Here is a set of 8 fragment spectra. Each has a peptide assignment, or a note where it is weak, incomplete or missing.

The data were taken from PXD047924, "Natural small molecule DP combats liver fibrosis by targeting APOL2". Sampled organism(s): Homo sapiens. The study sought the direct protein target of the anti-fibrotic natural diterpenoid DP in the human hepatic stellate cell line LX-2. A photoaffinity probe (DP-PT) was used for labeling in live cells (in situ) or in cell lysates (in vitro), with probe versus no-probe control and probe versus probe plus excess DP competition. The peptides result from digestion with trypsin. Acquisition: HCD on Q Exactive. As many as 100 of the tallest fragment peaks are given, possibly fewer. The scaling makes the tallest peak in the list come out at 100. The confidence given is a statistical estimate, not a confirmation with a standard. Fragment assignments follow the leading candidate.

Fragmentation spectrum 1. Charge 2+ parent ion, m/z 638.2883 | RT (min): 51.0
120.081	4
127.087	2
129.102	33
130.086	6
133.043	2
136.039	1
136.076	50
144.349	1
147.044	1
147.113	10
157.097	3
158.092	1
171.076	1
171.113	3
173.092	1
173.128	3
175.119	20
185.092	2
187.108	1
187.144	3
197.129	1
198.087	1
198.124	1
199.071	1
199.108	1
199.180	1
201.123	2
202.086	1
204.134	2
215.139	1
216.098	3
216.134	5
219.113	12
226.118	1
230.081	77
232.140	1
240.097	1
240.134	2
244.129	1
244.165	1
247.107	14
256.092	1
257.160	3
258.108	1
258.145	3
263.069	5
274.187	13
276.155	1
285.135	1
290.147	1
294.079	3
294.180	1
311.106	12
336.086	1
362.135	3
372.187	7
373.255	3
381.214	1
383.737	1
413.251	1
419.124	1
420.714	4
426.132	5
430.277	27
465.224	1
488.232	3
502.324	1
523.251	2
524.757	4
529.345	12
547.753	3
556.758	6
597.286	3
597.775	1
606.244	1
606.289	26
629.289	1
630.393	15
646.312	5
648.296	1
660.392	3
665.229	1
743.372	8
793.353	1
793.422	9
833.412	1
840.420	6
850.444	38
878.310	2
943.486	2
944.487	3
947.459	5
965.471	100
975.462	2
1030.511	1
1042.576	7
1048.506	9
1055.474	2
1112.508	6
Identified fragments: 175.119 = y1 | 274.187 = y2 | 373.255 = y3 | 430.277 = y4 | 529.345 = y5 | 630.393 = y6 | 793.422 = y7 | 850.444 = y8 | 965.471 = y9 | 1112.508 = y10 | 556.758 = y10^2 | 311.106 = b2 | 426.132 = b3 | 158.092 = y1-NH3 | 257.160 = y2-NH3 | 413.251 = y4-NH3 | 833.412 = y8-NH3 | 947.459 = y9-H2O | 1048.506 = y10-CH4SO | 524.757 = y10-CH4SO^2 | 547.753 = y10-H2O^2 | 247.107 = b2-CH4SO | 362.135 = b3-CH4SO | 606.289 = precursor-CH4SO^2 | 629.289 = precursor-H2O^2 | 129.102 = int. VG-CO | 157.097 = int. VG | 173.128 = int. TV-CO | 201.123 = int. TV | 240.134 = int. TVG-H2O | 258.145 = int. TVG | 263.069 = int. M(+15.99)D | 336.086 = int. DGM(+31.99) | 136.076 = imm(Y)
Match: YM(+15.99)DGM(+31.99)TVGVVR (0.90)
Calculated monoisotopic mass: 1274.5635 Da; Precursor mass error: -1.1 ppm; Backbone bonds with an ion: 10 of 10; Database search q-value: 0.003; Protein's organism: Homo sapiens; Observed mass: 1274.562 Da

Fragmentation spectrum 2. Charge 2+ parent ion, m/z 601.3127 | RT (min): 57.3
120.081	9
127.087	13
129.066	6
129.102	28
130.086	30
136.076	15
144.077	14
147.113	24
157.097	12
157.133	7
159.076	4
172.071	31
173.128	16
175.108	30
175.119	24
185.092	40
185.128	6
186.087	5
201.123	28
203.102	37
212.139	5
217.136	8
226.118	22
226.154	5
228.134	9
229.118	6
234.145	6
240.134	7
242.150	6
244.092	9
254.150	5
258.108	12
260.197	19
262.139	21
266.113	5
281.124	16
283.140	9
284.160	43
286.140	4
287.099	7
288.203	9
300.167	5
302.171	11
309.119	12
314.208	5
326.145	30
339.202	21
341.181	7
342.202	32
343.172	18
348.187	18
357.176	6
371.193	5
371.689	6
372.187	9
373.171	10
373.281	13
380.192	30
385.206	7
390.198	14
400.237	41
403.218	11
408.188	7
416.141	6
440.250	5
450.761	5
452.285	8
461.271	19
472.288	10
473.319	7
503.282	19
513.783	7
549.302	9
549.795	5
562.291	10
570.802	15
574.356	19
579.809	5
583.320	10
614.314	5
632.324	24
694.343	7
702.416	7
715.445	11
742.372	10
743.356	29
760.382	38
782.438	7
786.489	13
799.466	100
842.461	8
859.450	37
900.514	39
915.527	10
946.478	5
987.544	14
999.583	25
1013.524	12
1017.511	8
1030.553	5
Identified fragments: no ion series assigned
Match: none found
Observed mass: 1200.611 Da

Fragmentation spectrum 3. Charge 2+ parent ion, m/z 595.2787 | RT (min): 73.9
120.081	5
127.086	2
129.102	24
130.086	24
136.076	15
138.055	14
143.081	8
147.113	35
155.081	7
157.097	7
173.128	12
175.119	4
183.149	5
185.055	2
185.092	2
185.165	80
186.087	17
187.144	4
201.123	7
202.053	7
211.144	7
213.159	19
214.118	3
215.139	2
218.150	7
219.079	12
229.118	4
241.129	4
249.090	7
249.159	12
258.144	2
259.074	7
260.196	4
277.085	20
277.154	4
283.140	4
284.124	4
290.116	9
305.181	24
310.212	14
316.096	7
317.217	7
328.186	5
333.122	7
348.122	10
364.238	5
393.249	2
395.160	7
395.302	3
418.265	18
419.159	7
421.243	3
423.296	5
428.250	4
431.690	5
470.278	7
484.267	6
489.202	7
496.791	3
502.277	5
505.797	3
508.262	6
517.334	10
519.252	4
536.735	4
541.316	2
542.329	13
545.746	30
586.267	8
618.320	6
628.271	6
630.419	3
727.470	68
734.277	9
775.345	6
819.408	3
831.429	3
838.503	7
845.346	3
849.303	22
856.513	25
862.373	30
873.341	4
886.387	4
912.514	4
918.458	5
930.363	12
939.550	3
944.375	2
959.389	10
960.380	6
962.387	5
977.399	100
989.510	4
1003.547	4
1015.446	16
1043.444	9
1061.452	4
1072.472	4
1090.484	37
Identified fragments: 147.113 = y1 | 260.196 = y2 | 317.217 = y3 | 628.271 = y5 | 775.345 = y6 | 862.373 = y7 | 431.690 = y7^2 | 977.399 = y8 | 489.202 = y8^2 | 1090.484 = y9 | 545.746 = y9^2 | 213.159 = b2 | 328.186 = b3 | 873.341 = b7 | 930.363 = b8 | 1043.444 = b9 | 129.102 = y1-H2O | 130.086 = y1-NH3 | 845.346 = y7-NH3 | 959.389 = y8-H2O | 960.380 = y8-NH3 | 1072.472 = y9-H2O | 536.735 = y9-H2O^2 | 185.165 = a2 | 1015.446 = a9 | 201.123 = int. LD-CO | 229.118 = int. LD | 120.081 = imm(F)
Match: VLDSFC(+57.02)EGLK plus a sodium ion in place of a proton (+21.982 Da), site not determined (0.90)
Protein's organism: Bos taurus; Observed mass: 1188.543 Da

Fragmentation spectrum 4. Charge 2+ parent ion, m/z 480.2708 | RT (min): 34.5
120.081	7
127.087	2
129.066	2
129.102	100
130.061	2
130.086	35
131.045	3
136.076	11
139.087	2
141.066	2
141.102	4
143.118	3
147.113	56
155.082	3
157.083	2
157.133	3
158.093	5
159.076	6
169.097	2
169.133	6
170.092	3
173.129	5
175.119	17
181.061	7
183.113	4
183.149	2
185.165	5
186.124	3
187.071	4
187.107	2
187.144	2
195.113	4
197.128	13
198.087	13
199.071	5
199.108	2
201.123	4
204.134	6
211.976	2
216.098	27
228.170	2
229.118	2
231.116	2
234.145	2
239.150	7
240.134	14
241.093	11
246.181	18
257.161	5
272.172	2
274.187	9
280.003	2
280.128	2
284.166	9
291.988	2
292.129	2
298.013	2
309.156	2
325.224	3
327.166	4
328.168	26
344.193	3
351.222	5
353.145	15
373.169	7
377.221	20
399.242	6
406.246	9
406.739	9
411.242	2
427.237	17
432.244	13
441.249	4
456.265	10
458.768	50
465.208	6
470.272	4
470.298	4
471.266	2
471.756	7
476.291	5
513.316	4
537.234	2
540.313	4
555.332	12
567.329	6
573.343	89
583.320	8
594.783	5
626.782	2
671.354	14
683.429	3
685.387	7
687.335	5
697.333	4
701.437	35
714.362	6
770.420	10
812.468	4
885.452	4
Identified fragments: 147.113 = y1 | 246.181 = y2 | 377.221 = y3 | 476.291 = y4 | 573.343 = y5 | 701.437 = y6 | 351.222 = y6^2 | 131.045 = b1 | 583.320 = b5 | 714.362 = b6 | 129.102 = y1-H2O | 130.086 = y1-NH3 | 228.170 = y2-H2O | 812.468 = y7-NH3 | 406.739 = y7-NH3^2 | 241.093 = b2-H2O | 697.333 = b6-NH3 | 471.266 = precursor-H2O^2 | 471.756 = precursor-NH3^2 | 325.224 = int. KPV | 328.168 = int. PVM | 427.237 = int. PVMV | 456.265 = int. KPVM
Match: (+43.01)-SQKPVMVK (0.90)
Calculated monoisotopic mass: 958.5270 Da; Precursor mass error: +0.1 ppm; Backbone bonds with an ion: 7 of 7; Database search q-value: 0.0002; Protein's organism: Homo sapiens; Observed mass: 958.527 Da

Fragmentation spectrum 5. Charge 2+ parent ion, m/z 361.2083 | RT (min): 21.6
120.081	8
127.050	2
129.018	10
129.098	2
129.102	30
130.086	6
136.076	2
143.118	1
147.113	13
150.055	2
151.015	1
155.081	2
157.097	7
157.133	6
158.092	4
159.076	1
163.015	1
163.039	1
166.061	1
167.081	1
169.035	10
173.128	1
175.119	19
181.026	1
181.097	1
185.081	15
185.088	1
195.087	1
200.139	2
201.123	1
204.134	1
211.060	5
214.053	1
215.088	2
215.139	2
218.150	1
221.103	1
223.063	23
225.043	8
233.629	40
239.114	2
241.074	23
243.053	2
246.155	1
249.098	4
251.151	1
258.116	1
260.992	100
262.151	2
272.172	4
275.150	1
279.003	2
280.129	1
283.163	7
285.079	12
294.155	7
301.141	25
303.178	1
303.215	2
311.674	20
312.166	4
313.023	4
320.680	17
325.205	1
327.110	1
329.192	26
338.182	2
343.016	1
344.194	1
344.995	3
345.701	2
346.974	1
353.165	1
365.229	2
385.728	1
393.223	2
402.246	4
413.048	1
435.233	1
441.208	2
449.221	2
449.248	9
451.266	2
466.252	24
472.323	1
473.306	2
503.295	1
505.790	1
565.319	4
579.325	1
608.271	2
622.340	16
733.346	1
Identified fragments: 175.119 = y1 | 272.172 = y2 | 329.192 = y3 | 466.252 = y4 | 233.629 = y4^2 | 565.319 = y5 | 283.163 = y5^2 | 622.340 = y6 | 311.674 = y6^2 | 157.097 = b2 | 393.223 = b4 | 158.092 = y1-NH3 | 312.166 = y3-NH3 | 449.221 = y4-NH3 | 129.102 = a2 | 365.229 = a4 | 294.155 = int. GVH
Match: VGVHGPR (0.99)
Calculated monoisotopic mass: 720.4031 Da; Precursor mass error: -1.5 ppm; Backbone bonds with an ion: 6 of 6; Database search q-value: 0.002; Protein's organism: Homo sapiens; Observed mass: 720.402 Da

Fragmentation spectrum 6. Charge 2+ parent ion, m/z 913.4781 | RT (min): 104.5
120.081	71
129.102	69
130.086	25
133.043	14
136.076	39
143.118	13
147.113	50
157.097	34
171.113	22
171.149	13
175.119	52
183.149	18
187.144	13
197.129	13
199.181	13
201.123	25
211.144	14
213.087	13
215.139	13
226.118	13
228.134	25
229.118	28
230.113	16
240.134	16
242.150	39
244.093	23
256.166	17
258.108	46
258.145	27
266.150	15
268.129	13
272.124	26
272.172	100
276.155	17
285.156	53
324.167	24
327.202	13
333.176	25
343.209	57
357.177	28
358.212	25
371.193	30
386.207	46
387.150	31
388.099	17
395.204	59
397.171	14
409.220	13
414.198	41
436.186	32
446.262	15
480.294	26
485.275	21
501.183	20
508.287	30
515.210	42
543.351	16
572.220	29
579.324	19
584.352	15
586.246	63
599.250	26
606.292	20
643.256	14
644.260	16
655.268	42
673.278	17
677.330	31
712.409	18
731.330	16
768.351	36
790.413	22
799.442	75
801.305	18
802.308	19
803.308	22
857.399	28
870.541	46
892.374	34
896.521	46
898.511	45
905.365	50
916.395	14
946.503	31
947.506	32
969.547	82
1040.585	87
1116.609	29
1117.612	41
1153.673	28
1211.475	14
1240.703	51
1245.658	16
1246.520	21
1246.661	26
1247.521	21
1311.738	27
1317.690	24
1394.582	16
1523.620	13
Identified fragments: 175.119 = y1 | 272.172 = y2 | 343.209 = y3 | 584.352 = y5 | 712.409 = y6 | 799.442 = y7 | 898.511 = y8 | 969.547 = y9 | 485.275 = y9^2 | 1040.585 = y10 | 1153.673 = y11 | 1240.703 = y12 | 1311.738 = y13 | 272.124 = b2 | 387.150 = b3 | 515.210 = b4 | 586.246 = b5 | 673.278 = b6 | 857.399 = b8 | 655.268 = b6-H2O | 768.351 = b7-H2O | 240.134 = int. AVS-H2O | 242.150 = int. AAV | 256.166 = int. LAA | 258.145 = int. AVS | 357.177 = int. LDQ
Match: (+43.01)-DLDQASLAAVSQQLAPR (0.85)
Calculated monoisotopic mass: 1824.9330 Da; Precursor mass error: +4.7 ppm; Backbone bonds with an ion: 14 of 16; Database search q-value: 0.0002; Protein's organism: Homo sapiens; Observed mass: 1824.942 Da

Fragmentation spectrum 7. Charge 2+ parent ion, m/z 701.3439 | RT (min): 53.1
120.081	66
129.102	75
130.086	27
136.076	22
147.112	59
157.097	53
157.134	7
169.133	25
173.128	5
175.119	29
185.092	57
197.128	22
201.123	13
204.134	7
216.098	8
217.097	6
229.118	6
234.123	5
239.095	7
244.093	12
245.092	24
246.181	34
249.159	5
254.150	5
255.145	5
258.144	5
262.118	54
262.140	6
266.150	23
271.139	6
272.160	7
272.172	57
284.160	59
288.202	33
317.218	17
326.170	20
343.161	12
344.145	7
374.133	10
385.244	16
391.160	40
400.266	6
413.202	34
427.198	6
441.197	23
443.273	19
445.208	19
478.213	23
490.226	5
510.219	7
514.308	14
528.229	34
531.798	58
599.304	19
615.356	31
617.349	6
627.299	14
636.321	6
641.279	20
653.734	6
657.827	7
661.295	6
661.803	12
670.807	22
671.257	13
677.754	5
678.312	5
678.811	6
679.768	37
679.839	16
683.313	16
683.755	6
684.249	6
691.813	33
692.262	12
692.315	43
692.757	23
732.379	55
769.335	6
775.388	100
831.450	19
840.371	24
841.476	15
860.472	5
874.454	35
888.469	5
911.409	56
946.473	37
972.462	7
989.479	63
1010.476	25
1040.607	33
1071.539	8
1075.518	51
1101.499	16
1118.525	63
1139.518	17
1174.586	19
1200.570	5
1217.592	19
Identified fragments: 175.119 = y1 | 272.172 = y2 | 443.273 = y3 | 514.308 = y4 | 615.356 = y5 | 775.388 = y6 | 874.454 = y7 | 989.479 = y8 | 1118.525 = y9 | 1217.592 = y10 | 657.827 = y11^2 | 185.092 = b2 | 284.160 = b3 | 413.202 = b4 | 528.229 = b5 | 627.299 = b6 | 255.145 = y2-NH3 | 972.462 = y8-NH3 | 1101.499 = y9-NH3 | 1200.570 = y10-NH3 | 266.150 = b3-H2O | 510.219 = b5-H2O | 157.097 = a2 | 599.304 = a6 | 326.170 = int. PVE | 344.145 = int. VED | 441.197 = int. PVED
Match: SPVEDVC(+57.02)TAK(+43.01)PR (0.90)
Calculated monoisotopic mass: 1400.6718 Da; Precursor mass error: +1.0 ppm; Backbone bonds with an ion: 11 of 11; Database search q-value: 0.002; Protein's organism: Bos taurus; Observed mass: 1400.673 Da

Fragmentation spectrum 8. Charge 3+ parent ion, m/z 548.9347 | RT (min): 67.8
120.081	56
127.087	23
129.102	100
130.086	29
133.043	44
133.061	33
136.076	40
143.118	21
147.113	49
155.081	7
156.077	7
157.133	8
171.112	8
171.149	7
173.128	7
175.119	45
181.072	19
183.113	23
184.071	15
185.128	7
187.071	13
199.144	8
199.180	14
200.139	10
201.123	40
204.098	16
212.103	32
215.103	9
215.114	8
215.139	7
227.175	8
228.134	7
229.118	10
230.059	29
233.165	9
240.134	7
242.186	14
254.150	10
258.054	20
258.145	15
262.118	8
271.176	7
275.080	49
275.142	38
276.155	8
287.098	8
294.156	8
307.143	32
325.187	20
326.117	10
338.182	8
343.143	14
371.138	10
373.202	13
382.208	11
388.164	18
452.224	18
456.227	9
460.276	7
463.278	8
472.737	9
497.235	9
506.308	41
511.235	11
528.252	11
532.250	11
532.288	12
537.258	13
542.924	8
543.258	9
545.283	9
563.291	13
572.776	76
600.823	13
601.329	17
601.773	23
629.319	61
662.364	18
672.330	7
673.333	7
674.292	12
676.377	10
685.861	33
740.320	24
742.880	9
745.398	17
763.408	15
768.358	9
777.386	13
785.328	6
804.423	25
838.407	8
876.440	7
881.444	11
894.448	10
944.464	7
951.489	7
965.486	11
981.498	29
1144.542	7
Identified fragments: 147.113 = y1 | 307.143 = y2 | 511.235 = y4 | 674.292 = y5 | 944.464 = y7 | 472.737 = y7^2 | 537.258 = y8^2 | 1144.542 = y9 | 572.776 = y9^2 | 629.319 = y10^2 | 685.861 = y11^2 | 742.880 = y12^2 | 275.080 = b2 | 388.164 = b3 | 129.102 = y1-H2O | 130.086 = y1-NH3 | 785.328 = y6-NH3 | 528.252 = y8-H2O^2 | 258.054 = b2-NH3 | 371.138 = b3-NH3 | 133.043 = a1 | 543.258 = precursor-NH3^3 | 120.081 = imm(F) | 136.076 = imm(Y)
Match: C(+57.02)NLLAEK(+14.02)QYGFC(+57.02)K (0.90)
Calculated monoisotopic mass: 1643.7800 Da; Precursor mass error: +1.4 ppm; Backbone bonds with an ion: 10 of 12; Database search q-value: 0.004; Observed mass: 1643.782 Da